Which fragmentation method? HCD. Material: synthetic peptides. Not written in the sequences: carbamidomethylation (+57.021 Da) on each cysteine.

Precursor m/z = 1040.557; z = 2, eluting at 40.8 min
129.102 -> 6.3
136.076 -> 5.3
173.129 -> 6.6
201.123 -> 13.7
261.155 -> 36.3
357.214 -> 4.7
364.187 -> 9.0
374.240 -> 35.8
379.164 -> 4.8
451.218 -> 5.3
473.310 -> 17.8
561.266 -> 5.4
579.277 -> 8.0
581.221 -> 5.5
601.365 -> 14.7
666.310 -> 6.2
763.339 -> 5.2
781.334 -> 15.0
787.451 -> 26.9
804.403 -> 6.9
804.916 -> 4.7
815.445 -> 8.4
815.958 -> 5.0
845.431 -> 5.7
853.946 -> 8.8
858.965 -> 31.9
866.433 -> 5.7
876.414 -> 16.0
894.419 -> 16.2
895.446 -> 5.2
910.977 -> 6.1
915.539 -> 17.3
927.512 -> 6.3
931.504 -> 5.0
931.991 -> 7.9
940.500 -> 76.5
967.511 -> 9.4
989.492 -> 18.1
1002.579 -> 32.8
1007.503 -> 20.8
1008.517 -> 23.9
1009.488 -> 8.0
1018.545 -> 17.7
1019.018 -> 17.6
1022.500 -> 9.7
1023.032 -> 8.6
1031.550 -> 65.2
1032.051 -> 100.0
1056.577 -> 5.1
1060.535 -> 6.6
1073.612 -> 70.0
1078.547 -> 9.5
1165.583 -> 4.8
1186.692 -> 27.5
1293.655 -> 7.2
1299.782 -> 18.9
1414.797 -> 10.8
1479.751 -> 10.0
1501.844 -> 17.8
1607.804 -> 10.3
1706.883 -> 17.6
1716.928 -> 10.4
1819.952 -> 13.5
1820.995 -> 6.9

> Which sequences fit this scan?
TVYSQSDLIASKWQVLNK [very high]

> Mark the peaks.
m/z 129.102: y1-H2O
m/z 136.076: imm Y
m/z 173.129: a2
m/z 201.123: b2
m/z 261.155: y2
m/z 357.214: y3-NH3
m/z 364.187: b3
m/z 374.240: y3
m/z 451.218: b4
m/z 473.310: y4
m/z 561.266: b5-H2O
m/z 579.277: b5
m/z 601.365: y5
m/z 666.310: b6
m/z 781.334: b7
m/z 787.451: y6
m/z 804.403: b14²⁺
m/z 815.445: y14²⁺
m/z 845.431: b15-NH3²⁺
m/z 853.946: b15²⁺
m/z 858.965: y15²⁺
m/z 876.414: b8-H2O
m/z 894.419: b8
m/z 915.539: y7
m/z 931.504: y16-H2O²⁺
m/z 931.991: y16-NH3²⁺
m/z 940.500: y16²⁺
m/z 967.511: b17²⁺
m/z 989.492: b9-H2O
m/z 1002.579: y8
m/z 1007.503: b9
m/z 1031.550: p-H2O²⁺
m/z 1032.051: p-NH3²⁺
m/z 1056.577: y9-NH3
m/z 1060.535: b10-H2O
m/z 1073.612: y9
m/z 1078.547: b10
m/z 1165.583: b11
m/z 1186.692: y10
m/z 1293.655: b12
m/z 1299.782: y11
m/z 1414.797: y12
m/z 1479.751: b13
m/z 1501.844: y13
m/z 1607.804: b14
m/z 1706.883: b15
m/z 1716.928: y15
m/z 1819.952: b16

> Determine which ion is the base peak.
mz=1032.051; ion=p-NH3²⁺; description=the whole peptide after loss of ammonia